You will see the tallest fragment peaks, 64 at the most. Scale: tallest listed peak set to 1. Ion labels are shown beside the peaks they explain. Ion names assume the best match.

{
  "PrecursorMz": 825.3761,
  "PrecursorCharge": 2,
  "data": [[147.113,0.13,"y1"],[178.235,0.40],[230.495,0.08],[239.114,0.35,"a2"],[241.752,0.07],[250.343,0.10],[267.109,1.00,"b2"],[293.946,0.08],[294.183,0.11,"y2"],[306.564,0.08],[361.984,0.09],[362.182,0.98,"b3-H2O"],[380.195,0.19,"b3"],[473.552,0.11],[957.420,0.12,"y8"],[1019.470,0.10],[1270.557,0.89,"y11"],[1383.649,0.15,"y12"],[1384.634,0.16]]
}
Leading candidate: HELPTDNEGYEAFK
Estimated confidence: 0.90
Other possibilities: n/a
Precursor error: +0.4 ppm
Matched intensity: 75%
Bonds covered: 5 of 13
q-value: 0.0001
Protein: E3 ubiquitin-protein ligase RNF181 (LOC113496401, A0A7E5VSZ7)
Location: 112-125
Order not fixed by the main ion series: H1-E2, P4-D6, N7-A12

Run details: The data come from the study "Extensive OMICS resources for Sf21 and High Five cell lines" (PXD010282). Organisms in this study: Spodoptera frugiperda and Trichoplusia ni. Recorded for this sample: strain: High Five; material: cells; extract: tryptic peptides, high pH reversed-phase prefractionated; method: MaxQuant Andromeda peak list, HCD FTMS. Digest: trypsin. Processing: isotope clusters collapsed and converted to charge 1; other peaks left as measured.